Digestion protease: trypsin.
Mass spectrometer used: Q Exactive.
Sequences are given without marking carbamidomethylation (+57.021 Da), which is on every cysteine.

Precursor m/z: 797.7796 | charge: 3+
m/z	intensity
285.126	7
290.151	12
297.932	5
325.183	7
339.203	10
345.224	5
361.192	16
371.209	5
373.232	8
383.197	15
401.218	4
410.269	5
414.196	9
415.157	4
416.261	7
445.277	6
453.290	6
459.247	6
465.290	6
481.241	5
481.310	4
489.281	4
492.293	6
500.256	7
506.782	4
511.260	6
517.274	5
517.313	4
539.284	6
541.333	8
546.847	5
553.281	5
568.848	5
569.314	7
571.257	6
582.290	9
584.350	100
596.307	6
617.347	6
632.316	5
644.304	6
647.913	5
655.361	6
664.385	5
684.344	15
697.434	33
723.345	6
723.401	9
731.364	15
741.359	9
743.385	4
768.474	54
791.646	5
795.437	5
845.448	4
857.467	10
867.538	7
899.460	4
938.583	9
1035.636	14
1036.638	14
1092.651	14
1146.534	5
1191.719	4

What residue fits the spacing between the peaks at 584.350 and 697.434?
The gap amounts to 113.084; the matching residue is leucine or isoleucine (L/I) at residue mass 113.084.

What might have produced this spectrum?
  AFAAVGVDPAIMGVGPAVAIPAAVAR: firm

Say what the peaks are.
290.151 [b3]; 339.203 [internal PAVA]; 345.224 [y3]; 361.192 [b4]; 401.218 [internal IMGV]; 416.261 [y4]; 489.281 [a6]; 517.274 [b6]; 569.314 [internal PAIMGV]; 584.350 [y6]; 697.434 [y7]; 731.364 [b8]; 768.474 [y8]; 867.538 [y9]; 899.460 [b10]; 938.583 [y10]; 1035.636 [y11]; 1036.638 [y11 isotope]; 1092.651 [y12]; 1191.719 [y13]

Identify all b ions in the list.
b3, b4, b6, b8 and b10.

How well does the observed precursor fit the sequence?
Using the theoretical m/z of 797.7788, one obtains an error of +1.1 ppm.